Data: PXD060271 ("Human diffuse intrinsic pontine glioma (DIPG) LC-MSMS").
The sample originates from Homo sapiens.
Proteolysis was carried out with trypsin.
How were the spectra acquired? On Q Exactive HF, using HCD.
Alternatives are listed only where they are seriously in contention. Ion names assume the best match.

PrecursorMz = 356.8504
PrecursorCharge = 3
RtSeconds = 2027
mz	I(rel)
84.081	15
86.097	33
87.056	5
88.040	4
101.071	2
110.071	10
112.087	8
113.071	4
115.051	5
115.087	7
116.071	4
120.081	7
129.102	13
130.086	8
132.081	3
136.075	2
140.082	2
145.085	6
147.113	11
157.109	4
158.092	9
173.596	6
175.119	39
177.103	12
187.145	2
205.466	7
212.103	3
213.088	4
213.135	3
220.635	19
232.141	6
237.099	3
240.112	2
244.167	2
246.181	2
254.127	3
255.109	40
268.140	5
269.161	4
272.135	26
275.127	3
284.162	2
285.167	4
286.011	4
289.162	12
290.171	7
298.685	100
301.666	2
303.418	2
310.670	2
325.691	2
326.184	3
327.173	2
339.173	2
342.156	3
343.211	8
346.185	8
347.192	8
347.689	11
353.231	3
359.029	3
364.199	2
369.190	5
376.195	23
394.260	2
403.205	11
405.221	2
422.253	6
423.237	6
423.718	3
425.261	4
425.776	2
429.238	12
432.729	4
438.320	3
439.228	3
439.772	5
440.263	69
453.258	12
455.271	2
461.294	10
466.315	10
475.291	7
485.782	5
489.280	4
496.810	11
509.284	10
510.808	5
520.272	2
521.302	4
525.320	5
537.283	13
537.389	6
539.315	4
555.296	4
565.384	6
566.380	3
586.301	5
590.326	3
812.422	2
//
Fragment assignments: 175.119 is y1 | 376.195 is y4 | 489.280 is y5 | 590.326 is y6 | 364.199 is y7(2+) | 342.156 is b2 | 240.112 is b3(2+) | 157.109 is y1-H2O | 158.092 is y1-NH3 | 86.097 is Imm-L/I | 110.071 is Imm-H | 112.087 is Imm-R-NH3 | 120.081 is Imm-F
Shortlist:
- FH[Carbamidomethyl]HTIGGSR	tentative
- [Carbamidomethyl]-FHHTIGGSR	speculative